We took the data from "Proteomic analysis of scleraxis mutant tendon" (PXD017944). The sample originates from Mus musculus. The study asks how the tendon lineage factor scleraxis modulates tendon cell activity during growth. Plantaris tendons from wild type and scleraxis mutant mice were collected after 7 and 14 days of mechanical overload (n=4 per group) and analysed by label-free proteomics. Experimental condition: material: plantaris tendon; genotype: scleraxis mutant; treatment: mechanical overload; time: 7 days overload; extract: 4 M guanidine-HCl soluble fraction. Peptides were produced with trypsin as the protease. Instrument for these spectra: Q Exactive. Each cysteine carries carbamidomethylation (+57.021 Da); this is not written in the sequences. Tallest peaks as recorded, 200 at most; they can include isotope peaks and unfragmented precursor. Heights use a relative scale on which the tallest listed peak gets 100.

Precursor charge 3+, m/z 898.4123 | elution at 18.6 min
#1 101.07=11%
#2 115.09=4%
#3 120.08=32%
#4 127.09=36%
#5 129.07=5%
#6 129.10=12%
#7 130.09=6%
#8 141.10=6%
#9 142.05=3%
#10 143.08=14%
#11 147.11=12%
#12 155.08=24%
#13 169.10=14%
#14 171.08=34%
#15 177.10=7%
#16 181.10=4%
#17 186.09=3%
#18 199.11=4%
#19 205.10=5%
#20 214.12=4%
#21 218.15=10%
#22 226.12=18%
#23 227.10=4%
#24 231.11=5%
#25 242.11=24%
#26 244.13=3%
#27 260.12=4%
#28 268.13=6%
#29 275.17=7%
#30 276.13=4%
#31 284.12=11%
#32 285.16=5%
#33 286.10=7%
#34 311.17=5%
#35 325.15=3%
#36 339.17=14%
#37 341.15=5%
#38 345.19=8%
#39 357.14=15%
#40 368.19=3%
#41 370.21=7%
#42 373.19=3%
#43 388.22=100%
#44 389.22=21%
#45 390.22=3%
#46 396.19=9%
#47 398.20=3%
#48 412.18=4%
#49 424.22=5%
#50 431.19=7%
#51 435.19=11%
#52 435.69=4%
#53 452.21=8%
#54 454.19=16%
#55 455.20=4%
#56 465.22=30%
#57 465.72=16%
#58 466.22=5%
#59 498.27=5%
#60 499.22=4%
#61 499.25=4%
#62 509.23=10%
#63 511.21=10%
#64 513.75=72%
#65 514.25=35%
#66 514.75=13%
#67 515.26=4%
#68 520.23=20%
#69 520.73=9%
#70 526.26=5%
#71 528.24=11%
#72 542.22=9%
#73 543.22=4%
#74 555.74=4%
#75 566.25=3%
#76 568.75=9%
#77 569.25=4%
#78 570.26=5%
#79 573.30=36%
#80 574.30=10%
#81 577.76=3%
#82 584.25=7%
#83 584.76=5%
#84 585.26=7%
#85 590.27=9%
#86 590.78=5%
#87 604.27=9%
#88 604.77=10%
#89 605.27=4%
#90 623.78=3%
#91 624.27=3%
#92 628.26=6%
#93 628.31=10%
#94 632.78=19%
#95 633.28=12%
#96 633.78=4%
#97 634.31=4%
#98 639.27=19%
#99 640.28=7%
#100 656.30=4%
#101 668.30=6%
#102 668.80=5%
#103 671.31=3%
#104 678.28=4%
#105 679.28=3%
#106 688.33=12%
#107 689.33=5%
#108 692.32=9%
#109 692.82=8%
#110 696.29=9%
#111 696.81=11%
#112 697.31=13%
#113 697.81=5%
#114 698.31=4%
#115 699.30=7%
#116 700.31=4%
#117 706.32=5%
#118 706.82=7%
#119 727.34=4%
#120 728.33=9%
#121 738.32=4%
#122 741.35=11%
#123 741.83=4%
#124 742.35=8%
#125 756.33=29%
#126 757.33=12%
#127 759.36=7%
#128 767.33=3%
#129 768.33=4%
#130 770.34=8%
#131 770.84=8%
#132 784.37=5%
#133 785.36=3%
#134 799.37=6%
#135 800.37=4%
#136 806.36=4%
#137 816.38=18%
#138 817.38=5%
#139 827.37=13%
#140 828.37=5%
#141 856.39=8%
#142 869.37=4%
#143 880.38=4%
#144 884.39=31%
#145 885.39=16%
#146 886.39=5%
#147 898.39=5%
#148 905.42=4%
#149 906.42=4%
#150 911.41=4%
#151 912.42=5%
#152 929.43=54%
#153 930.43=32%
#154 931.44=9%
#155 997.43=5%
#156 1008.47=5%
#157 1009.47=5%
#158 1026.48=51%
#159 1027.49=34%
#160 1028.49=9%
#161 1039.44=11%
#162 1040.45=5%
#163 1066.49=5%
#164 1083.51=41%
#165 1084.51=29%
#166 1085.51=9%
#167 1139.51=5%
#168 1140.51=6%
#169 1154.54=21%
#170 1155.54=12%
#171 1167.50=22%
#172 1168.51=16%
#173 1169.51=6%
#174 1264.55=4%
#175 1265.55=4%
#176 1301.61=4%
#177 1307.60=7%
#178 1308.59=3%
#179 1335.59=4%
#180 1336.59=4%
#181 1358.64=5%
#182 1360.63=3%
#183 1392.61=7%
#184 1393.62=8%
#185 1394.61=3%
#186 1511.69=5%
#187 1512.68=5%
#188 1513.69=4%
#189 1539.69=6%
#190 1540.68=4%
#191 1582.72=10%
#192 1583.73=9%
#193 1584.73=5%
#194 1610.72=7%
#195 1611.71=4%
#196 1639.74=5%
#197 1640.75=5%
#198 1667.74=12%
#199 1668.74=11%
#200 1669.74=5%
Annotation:
388.22 y4
513.75 y11++
929.43 y10
1026.48 y11
1083.51 y12
127.09 GP-CO internal
573.30 y6
514.25 y11++ 13C
171.08 P(+15.99)G internal
1027.49 y11 13C
930.43 y10 13C
120.08 Imm-F
884.39 b10
465.22 y10++
1084.51 y12 13C
756.33 b8
155.08 GP internal
242.11 b3
1167.50 b13
1154.54 y13
389.22 y4 13C
632.78 b14++
226.12 GPA internal
816.38 y9
465.72 y10++ 13C
454.19 PP(+15.99)GAD internal
1168.51 b13 13C
885.39 b10 13C
357.14 AP(+15.99)GD internal
339.17 P(+15.99)GPA internal
143.08 P(+15.99)G-CO internal
169.10 PA internal
514.75 y11++ 13C2
827.37 b9
697.31 b16++ 13C
688.33 y7
633.28 b14++ 13C
1155.54 y13 13C
757.33 b8 13C
147.11 y1
129.10 y1-H2O
1667.74 b19
1668.74 b19 13C
284.12 GP(+15.99)P(+15.99) internal
101.07 a2
741.35 y8-H2O
696.81 b16++
511.21 PP(+15.99)GADG internal
574.30 y6 13C
218.15 y2
1582.72 a18
509.23 P(+15.99)P(+15.99)GPAG internal
1085.51 y12 13C2
542.22 P(+15.99)GADGQ internal
931.44 y10 13C2
1028.49 y11 13C2
396.19 P(+15.99)GPAG internal
728.33 a8
1583.73 a18 13C
770.34 b17++
856.39 a10
742.35 y8-H2O 13C
452.21 P(+15.99)P(+15.99)GPA internal
770.84 b17++ 13C
1393.62 b16 13C
275.17 y3
1392.61 b16
370.21 y4-H2O
1610.72 b18
1307.60 a15
585.26 b13++ 13C2
759.36 y8
286.10 P(+15.99)GD internal
177.10 GF-CO internal
584.25 b13++
130.09 y1-NH3
799.37 a9
668.30 b15++
1169.51 b13 13C2
1140.51 a13 13C
141.10 PA-CO internal
1539.69 b17
268.13 P(+15.99)GP internal
1511.69 a17
129.07 b2
689.33 y7 13C
1008.47 y11-H2O
828.37 b9 13C
205.10 GF internal
1669.74 b19 13C2
341.15 GP(+15.99)P(+15.99)G internal
1358.64 y15
697.81 b16++ 13C2
997.43 b11
1009.47 y11-H2O 13C
886.39 b10 13C2
570.26 b6
466.22 y10++ 13C2
1640.75 a19 13C
584.76 b13++ 13C
1139.51 a13
1066.49 y12-NH3
668.80 b15++ 13C
1512.68 a17 13C
1584.73 a18 13C2
817.38 y9 13C
1639.74 a19
698.31 b16++ 13C3
276.13 AGF internal
633.78 b14++ 13C2
905.42 y20++
1265.55 b29-NH3++
455.20 PP(+15.99)GAD internal 13C
499.25 y5-NH3
800.37 a9 13C
738.32 b8-H2O
555.74 b12++
1611.71 b18 13C
499.22 b11++
1513.69 a17 13C2
1301.61 y14
1335.59 b15
911.41 y10-H2O
1336.59 b15 13C
543.22 P(+15.99)GADGQ internal 13C
1264.55 b14
227.10 P(+15.99)P(+15.99) internal
214.12 a3
199.11 P(+15.99)P(+15.99)-CO internal
1394.61 b16 13C2
373.19 PAGF internal
624.27 b14-H2O++ 13C
623.78 b14-H2O++
186.09 GQ internal
1308.59 a15 13C
325.15 GPP(+15.99)G internal
390.22 y4 13C2
Match: GAP(+15.99)GDRGEAGP(+15.99)P(+15.99)GPAGFAGPP(+15.99)GADGQP(+15.99)GAK
Conf.: 0.70
Close rivals: -